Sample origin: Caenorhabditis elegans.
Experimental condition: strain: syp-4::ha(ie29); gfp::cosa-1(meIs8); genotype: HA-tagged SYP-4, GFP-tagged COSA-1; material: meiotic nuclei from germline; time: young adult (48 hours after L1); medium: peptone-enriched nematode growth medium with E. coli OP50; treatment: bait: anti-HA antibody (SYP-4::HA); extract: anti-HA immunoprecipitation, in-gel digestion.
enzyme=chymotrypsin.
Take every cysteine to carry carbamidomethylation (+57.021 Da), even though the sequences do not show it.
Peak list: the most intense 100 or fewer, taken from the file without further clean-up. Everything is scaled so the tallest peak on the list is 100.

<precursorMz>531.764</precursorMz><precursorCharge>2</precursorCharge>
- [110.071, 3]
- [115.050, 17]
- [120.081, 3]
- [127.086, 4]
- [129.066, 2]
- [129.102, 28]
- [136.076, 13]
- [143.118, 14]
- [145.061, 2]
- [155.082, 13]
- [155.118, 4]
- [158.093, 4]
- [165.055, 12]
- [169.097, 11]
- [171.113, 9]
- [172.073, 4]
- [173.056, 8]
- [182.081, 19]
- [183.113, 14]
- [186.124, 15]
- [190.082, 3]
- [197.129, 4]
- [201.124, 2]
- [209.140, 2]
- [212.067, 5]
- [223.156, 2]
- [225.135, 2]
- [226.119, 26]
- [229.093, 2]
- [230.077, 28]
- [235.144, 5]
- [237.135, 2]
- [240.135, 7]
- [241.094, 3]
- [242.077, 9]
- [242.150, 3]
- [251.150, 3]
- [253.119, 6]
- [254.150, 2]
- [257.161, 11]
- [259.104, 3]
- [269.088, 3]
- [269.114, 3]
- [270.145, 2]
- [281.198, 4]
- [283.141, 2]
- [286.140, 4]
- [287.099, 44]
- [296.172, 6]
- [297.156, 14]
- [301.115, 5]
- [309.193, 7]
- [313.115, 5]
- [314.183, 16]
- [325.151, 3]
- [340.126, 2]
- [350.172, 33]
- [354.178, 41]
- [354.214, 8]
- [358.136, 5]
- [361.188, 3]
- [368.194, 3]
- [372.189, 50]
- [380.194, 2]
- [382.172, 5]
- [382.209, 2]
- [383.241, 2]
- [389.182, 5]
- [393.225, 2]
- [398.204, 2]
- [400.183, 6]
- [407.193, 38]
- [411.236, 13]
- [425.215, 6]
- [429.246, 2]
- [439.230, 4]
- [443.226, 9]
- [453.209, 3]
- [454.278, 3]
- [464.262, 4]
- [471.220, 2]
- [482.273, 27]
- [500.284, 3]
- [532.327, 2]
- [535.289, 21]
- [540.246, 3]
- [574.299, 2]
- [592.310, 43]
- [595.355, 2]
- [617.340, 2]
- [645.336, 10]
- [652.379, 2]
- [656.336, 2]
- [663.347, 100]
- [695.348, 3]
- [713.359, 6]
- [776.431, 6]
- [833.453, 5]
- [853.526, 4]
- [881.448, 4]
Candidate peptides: {"GGDGIAGKGPAY": "high"}
PTMs: none
Protein: 2-oxoisovalerate dehydrogenase subunit alpha, mitochondrial (bckd-1A, O45924)
Protein positions: 264-275
Residues whose order the peaks leave open: none
Matched peaks: 663.347 y7; 372.189 a5; 287.099 b4; 592.310 y6; 407.193 y4; 350.172 y3; 230.077 b3; 226.119 int GPA; 535.289 y5; 182.081 y1; 115.050 b2; 314.183 int AGKG; 186.124 int GK; 143.118 int GI-CO; 136.076 imm(Y); 155.082 int GP; 169.097 int PA; 257.161 int AGK; 443.226 a6; 171.113 int GI; 173.056 int GD; 354.214 int KGPA; 253.119 y2; 400.183 b5; 713.359 b9; 776.431 y8; 389.182 y4-H2O; 382.172 b5-H2O; 833.453 y9; 212.067 b3-H2O; 127.086 int GP-CO; 286.140 int DGI; 881.448 b11; 259.104 a4; 453.209 b6-H2O; 269.088 b4-H2O; 695.348 b9-H2O; 242.150 int GIA; 471.220 b6; 129.066 int AG; 656.336 b8; 145.061 int GD-CO